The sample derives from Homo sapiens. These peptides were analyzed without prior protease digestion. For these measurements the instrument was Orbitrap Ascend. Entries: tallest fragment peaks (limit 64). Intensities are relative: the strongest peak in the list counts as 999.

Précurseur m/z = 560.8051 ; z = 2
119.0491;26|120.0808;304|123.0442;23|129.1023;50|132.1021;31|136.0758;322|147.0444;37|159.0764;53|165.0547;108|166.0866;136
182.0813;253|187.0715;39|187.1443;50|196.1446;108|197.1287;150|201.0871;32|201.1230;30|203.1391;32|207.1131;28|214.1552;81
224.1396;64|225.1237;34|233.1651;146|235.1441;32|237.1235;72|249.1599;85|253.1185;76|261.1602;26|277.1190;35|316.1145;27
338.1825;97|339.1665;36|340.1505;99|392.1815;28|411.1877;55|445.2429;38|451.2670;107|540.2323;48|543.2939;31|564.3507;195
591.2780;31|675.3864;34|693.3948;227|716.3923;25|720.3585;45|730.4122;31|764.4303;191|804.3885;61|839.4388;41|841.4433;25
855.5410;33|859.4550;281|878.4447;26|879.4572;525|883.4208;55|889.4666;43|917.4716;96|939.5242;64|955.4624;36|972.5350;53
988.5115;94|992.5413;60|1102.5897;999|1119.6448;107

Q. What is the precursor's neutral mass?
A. The value is 1119.596 Da, the product of (m/z − 1.00728) and 2.

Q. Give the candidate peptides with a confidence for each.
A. QLDAELLRY - 0.99

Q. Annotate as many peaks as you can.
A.
m/z 136.0758: imm Y
m/z 182.0813: y1
m/z 214.1552: a2
m/z 224.1396: b2-18
m/z 225.1237: b2-17
m/z 316.1145: int. DAE
m/z 338.1825: y2
m/z 339.1665: b3-18
m/z 340.1505: b3-17
m/z 411.1877: b4-17
m/z 451.2670: y3
m/z 540.2323: b5-17
m/z 564.3507: y4
m/z 675.3864: y5-18
m/z 693.3948: y5
m/z 764.4303: y6
m/z 879.4572: y7
m/z 939.5242: b8
m/z 992.5413: y8
Probable second peptide in the scan: FLEEREIAL (2+), giving y1 132.1021, y2 203.1391, b2 261.1602, y6 730.4122, b6 804.3885, y7 859.4550, b7 917.4716, y8 972.5350, b8 988.5115